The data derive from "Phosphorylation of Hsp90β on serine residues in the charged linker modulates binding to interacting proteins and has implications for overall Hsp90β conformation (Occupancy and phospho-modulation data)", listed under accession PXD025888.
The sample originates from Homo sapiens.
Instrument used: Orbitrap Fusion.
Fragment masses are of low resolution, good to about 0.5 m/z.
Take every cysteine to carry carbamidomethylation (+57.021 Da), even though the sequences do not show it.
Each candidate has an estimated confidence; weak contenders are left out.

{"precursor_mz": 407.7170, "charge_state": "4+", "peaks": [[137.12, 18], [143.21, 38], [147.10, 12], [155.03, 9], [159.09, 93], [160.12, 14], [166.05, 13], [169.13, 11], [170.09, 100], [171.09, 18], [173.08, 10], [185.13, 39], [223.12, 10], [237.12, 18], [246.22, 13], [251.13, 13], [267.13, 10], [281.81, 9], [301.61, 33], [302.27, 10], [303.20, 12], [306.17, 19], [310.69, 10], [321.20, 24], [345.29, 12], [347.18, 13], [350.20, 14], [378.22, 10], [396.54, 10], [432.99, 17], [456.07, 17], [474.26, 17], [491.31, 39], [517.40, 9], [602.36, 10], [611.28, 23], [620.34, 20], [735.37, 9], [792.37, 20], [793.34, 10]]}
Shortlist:
* WVHLNWGDEGLK(+8)R(+10)	99%
Modified residues: a heavy SILAC label on K12 and a heavy SILAC label on R13
Chemical formula: C62[13C]12H108N16[15N]6O19
Monoisotopic mass: 1626.8386 Da
Error: +0.2 ppm
Protein match: 7SK snRNA methylphosphate capping enzyme (MEPCE, Q7L2J0)
Organism: Homo sapiens
Observed mass: 1626.839 Da
Peak identities:
m/z 159.09: imm W
m/z 185.13: y1+
m/z 246.22: y4++ or y6+++
m/z 303.20: y2-H2O+
m/z 310.69: y5++
m/z 321.20: y2+
m/z 474.26: y4-NH3+
m/z 491.31: y4+
m/z 602.36: y5-H2O+
m/z 620.34: y5+
m/z 735.37: y6+
m/z 792.37: y7+
m/z 793.34: y7+ M+1